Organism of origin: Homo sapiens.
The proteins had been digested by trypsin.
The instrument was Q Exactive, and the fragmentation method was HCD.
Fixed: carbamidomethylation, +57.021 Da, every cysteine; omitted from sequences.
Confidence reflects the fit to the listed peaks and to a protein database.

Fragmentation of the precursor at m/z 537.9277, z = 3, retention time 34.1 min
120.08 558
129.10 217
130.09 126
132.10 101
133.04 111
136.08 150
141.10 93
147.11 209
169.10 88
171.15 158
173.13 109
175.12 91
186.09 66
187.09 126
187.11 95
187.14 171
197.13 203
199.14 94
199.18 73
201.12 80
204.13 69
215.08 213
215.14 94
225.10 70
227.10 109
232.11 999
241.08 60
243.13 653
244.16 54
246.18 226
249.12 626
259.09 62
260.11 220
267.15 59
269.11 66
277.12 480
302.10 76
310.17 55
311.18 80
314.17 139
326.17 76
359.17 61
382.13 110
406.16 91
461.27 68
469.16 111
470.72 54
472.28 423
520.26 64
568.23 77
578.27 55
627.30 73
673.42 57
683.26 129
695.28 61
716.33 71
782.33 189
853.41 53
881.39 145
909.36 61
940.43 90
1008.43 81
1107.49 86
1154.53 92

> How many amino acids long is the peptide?
14 residues in total.

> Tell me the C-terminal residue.
K (lysine).

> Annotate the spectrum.
147.11: y1, 246.18: y2, 472.28: y4, 853.41: y7, 940.43: y8, 470.72: y8^2, 520.26: y9^2, 1154.53: y10, 627.30: y11^2, 260.11: b2, 359.17: b3, 129.10: y1-18, 130.09: y1-17, 133.04: a1, 232.11: a2, 314.17: VVD internal, 326.17: PEV internal, 382.13: HED internal, 469.16: SHED internal

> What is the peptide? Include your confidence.
CVVVDVSHEDPEVK, probability 99%

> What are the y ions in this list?
y1, y2, y4, y7, y8, y9, y10 and y11.

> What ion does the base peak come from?
That peak, m/z 232.11, is a2: the first 2 residues (CV), charge 1+, minus CO.

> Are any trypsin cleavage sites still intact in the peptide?
No, none.

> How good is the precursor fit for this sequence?
The mass error is +0.2 ppm, as the calculated m/z is 537.9276.